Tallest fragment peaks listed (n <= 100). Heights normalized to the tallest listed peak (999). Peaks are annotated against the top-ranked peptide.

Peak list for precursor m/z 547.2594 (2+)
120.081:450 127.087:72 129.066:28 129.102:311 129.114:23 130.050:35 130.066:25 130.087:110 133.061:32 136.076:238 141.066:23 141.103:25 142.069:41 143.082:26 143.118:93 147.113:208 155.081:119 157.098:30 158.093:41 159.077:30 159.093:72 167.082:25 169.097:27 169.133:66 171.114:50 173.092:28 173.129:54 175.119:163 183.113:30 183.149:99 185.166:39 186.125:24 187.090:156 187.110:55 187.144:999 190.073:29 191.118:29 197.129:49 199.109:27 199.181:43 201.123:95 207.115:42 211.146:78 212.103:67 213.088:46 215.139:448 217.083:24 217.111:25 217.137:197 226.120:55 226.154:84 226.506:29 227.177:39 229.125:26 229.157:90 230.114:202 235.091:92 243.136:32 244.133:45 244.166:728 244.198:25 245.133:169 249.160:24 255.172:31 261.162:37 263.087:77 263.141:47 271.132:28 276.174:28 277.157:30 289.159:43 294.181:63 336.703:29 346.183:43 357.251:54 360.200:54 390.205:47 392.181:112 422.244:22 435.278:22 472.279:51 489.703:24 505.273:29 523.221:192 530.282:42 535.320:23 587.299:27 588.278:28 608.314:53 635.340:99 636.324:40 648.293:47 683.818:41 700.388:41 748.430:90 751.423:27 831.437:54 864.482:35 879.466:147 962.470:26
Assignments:
mz,ion
244.166,y2
129.102,y1-H2O
147.113,y1
130.087,y1-NH3
235.091,a2
226.154,y2-H2O
263.087,b2
831.437,y7
472.279,y4
700.388,y6
587.299,y5
962.470,y8
Proposed sequence: MMMLDIDPK
Reliability: 99%
Elemental formula: C46H80N10O14S3
Share of listed intensity explained: 21%
Cleavages seen: 7 of 8
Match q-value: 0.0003
From protein: DNA topoisomerase I (TOP1, A0ABP0DFW9)
Location: 679-687
Order not fixed by the main ion series: I6-D7

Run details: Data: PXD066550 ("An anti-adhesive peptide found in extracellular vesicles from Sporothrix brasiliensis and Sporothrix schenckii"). The sample was taken from Sporothrix sp. The protein sample was treated with trypsin for digestion. Fragmentation by HCD; spectra measured on Orbitrap Exploris 480.